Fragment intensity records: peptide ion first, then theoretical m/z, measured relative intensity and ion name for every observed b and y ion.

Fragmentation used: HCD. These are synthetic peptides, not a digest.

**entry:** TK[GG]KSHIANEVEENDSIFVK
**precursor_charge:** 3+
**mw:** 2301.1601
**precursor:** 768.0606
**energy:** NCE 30
Ion m/z & intensity (%) & Annotation \\
147.113 & 19 & y1 \\
246.181 & 16 & y2 \\
344.193 & 19 & b2 \\
348.693 & 8 & b5(2+) \\
393.250 & 33 & y3 \\
405.235 & 16 & b6(2+) \\
440.754 & 26 & b7(2+) \\
472.288 & 4 & b3 \\
497.775 & 23 & b8(2+) \\
506.334 & 6 & y4 \\
562.296 & 100 & b9(2+) \\
593.366 & 17 & y5 \\
611.831 & 53 & b10(2+) \\
676.352 & 26 & b11(2+) \\
696.379 & 18 & b5 \\
708.393 & 13 & y6 \\
740.873 & 17 & b12(2+) \\
809.463 & 16 & b6 \\
822.436 & 25 & y7 \\
855.408 & 7 & b14(2+) \\
872.431 & 4 & y15(2+) \\
880.500 & 18 & b7 \\
898.924 & 15 & b15(2+) \\
951.478 & 44 & y8 \\
955.466 & 11 & b16(2+) \\
979.995 & 15 & y17(2+) \\
994.543 & 7 & b8 \\
1029.000 & 11 & b17(2+) \\
1080.521 & 89 & y9 \\
1123.585 & 12 & b9 \\
1179.589 & 31 & y10 \\
1222.654 & 8 & b10 \\
1308.632 & 8 & y11 \\
1422.675 & 10 & y12 \\
1493.712 & 7 & y13 \\
//

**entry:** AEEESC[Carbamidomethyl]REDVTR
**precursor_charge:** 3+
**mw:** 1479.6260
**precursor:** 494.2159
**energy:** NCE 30
Ion m/z & intensity (%) & Annotation \\
175.119 & 4 & y1 \\
201.087 & 18 & b2 \\
276.167 & 2 & y2 \\
330.130 & 2 & b3 \\
375.235 & 7 & y3 \\
388.206 & 2 & y6(2+) \\
468.222 & 5 & y7(2+) \\
490.262 & 2 & y4 \\
511.738 & 23 & y8(2+) \\
576.259 & 26 & y9(2+) \\
619.305 & 2 & y5 \\
640.780 & 100 & y10(2+) \\
705.302 & 19 & y11(2+) \\
//

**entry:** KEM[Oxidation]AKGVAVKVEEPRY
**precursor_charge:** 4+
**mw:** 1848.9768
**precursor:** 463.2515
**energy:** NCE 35
Ion m/z & intensity (%) & Annotation \\
182.081 & 5 & y1 \\
218.121 & 7 & y3(2+) \\
258.145 & 2 & b2 \\
338.182 & 3 & y2 \\
380.705 & 3 & b7(2+) \\
386.562 & 3 & b11(3+) \\
396.698 & 3 & y6(2+) \\
405.180 & 3 & b3 \\
416.223 & 7 & b8(2+) \\
435.235 & 100 & y3 \\
460.745 & 28 & y7(2+) \\
465.758 & 10 & b9(2+) \\
476.217 & 8 & b4 \\
510.280 & 15 & y8(2+) \\
529.805 & 8 & b10(2+) \\
531.620 & 3 & y14(3+) \\
545.798 & 30 & y9(2+) \\
564.278 & 34 & y4 \\
574.635 & 10 & y15(3+) \\
595.332 & 7 & y10(2+) \\
604.312 & 8 & b5 \\
623.843 & 28 & y11(2+) \\
661.334 & 2 & b6 \\
687.891 & 5 & y12(2+) \\
693.320 & 87 & y5 \\
723.409 & 3 & y13(2+) \\
760.402 & 2 & b7 \\
792.389 & 59 & y6 \\
831.439 & 3 & b8 \\
920.484 & 18 & y7 \\
930.508 & 7 & b9 \\
1019.552 & 2 & y8 \\
1090.589 & 2 & y9 \\
//

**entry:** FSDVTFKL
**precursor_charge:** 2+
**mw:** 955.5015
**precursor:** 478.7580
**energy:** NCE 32
Ion m/z & intensity (%) & Annotation \\
132.102 & 19 & y1 \\
235.108 & 44 & b2 \\
260.197 & 100 & y2 \\
350.135 & 40 & b3 \\
407.265 & 38 & y3 \\
508.313 & 50 & y4 \\
550.251 & 12 & b5 \\
607.381 & 31 & y5 \\
722.408 & 66 & y6 \\
809.440 & 91 & y7 \\
//

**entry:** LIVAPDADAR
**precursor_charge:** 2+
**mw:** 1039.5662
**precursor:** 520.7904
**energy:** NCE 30
Ion m/z & intensity (%) & Annotation \\
175.119 & 2 & y1 \\
227.175 & 56 & b2 \\
246.156 & 20 & y2 \\
322.654 & 32 & y6(2+) \\
326.244 & 21 & b3 \\
358.172 & 4 & y7(2+) \\
397.281 & 5 & b4 \\
432.220 & 9 & y4 \\
547.247 & 4 & y5 \\
644.300 & 69 & y6 \\
715.337 & 42 & y7 \\
814.405 & 100 & y8 \\
927.489 & 3 & y9 \\
//

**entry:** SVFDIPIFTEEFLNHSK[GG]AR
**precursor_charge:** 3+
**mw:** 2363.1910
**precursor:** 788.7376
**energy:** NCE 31
Ion m/z & intensity (%) & Annotation \\
175.119 & 6 & y1 \\
187.108 & 19 & b2 \\
334.176 & 3 & b3 \\
449.203 & 17 & b4 \\
488.294 & 1 & y3 \\
562.287 & 3 & b5 \\
575.326 & 4 & y4 \\
712.385 & 5 & y5 \\
723.360 & 3 & y11(2+) \\
796.894 & 17 & y12(2+) \\
826.428 & 6 & y6 \\
853.436 & 5 & y13(2+) \\
901.963 & 100 & y14(2+) \\
939.512 & 5 & y7 \\
958.505 & 10 & y15(2+) \\
1016.018 & 9 & y16(2+) \\
1086.580 & 4 & y8 \\
1089.553 & 22 & y17(2+) \\
1215.623 & 4 & y9 \\
1344.666 & 2 & y10 \\
1445.713 & 3 & y11 \\
//

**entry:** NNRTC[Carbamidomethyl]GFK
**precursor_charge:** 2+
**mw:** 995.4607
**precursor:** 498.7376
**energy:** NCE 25
Ion m/z & intensity (%) & Annotation \\
147.113 & 57 & y1 \\
294.181 & 16 & y2 \\
351.203 & 21 & y3 \\
352.151 & 4 & b6(2+) \\
384.695 & 4 & y6(2+) \\
385.194 & 7 & b3 \\
425.685 & 4 & b7(2+) \\
441.716 & 13 & y7(2+) \\
511.233 & 5 & y4 \\
612.281 & 6 & y5 \\
646.273 & 19 & b5 \\
703.294 & 38 & b6 \\
768.382 & 5 & y6 \\
850.362 & 100 & b7 \\
//

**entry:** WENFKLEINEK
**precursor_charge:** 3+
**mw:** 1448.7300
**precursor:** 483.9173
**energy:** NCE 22
Ion m/z & intensity (%) & Annotation \\
147.113 & 3 & y1 \\
316.129 & 15 & b2 \\
353.171 & 2 & b5(2+) \\
373.208 & 7 & y6(2+) \\
390.198 & 5 & y3 \\
409.713 & 1 & b6(2+) \\
430.172 & 2 & b3 \\
437.256 & 3 & y7(2+) \\
474.235 & 3 & b7(2+) \\
503.282 & 11 & y4 \\
510.790 & 9 & y8(2+) \\
567.811 & 79 & y9(2+) \\
577.241 & 2 & b4 \\
632.325 & 100 & y5 \\
652.320 & 3 & b10(2+) \\
705.336 & 1 & b5 \\
745.409 & 14 & y6 \\
873.504 & 2 & y7 \\
//

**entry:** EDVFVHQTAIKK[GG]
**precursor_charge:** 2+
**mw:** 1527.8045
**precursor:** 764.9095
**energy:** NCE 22
Ion m/z & intensity (%) & Annotation \\
245.077 & 6 & b2 \\
261.156 & 63 & y1 \\
344.145 & 19 & b3 \\
389.251 & 64 & y2 \\
470.272 & 18 & y7(2+) \\
491.214 & 23 & b4 \\
502.335 & 18 & y3 \\
519.806 & 9 & y8(2+) \\
573.372 & 13 & y4 \\
590.282 & 22 & b5 \\
593.341 & 31 & y9(2+) \\
642.875 & 88 & y10(2+) \\
674.420 & 27 & y5 \\
700.388 & 18 & y11(2+) \\
727.341 & 26 & b6 \\
802.478 & 30 & y6 \\
855.400 & 24 & b7 \\
939.537 & 100 & y7 \\
956.447 & 11 & b8 \\
1027.484 & 21 & b9 \\
1038.605 & 23 & y8 \\
1140.568 & 63 & b10 \\
1185.674 & 11 & y9 \\
1268.663 & 39 & b11 \\
//

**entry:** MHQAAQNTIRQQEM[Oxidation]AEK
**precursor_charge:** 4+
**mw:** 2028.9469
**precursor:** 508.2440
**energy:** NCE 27
Ion m/z & intensity (%) & Annotation \\
147.113 & 10 & y1 \\
234.605 & 8 & b4(2+) \\
247.618 & 4 & y4(2+) \\
269.107 & 20 & b2 \\
270.123 & 20 & b5(2+) \\
334.153 & 10 & b6(2+) \\
347.193 & 4 & y3 \\
391.174 & 8 & b7(2+) \\
397.165 & 20 & b3 \\
441.698 & 8 & b8(2+) \\
468.202 & 57 & b4 \\
494.228 & 8 & y4 \\
518.248 & 24 & y8(2+) \\
539.240 & 65 & b5 \\
574.790 & 71 & y9(2+) \\
576.291 & 10 & b10(2+) \\
623.271 & 4 & y5 \\
625.314 & 51 & y10(2+) \\
640.320 & 6 & b11(2+) \\
667.298 & 12 & b6 \\
682.335 & 100 & y11(2+) \\
746.365 & 18 & y12(2+) \\
781.341 & 6 & b7 \\
//

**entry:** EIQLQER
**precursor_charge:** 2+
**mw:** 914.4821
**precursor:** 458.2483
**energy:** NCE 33
Ion m/z & intensity (%) & Annotation \\
175.119 & 31 & y1 \\
243.134 & 29 & b2 \\
304.162 & 13 & y2 \\
371.193 & 8 & b3 \\
393.727 & 2 & y6(2+) \\
432.220 & 30 & y3 \\
545.304 & 42 & y4 \\
673.363 & 100 & y5 \\
//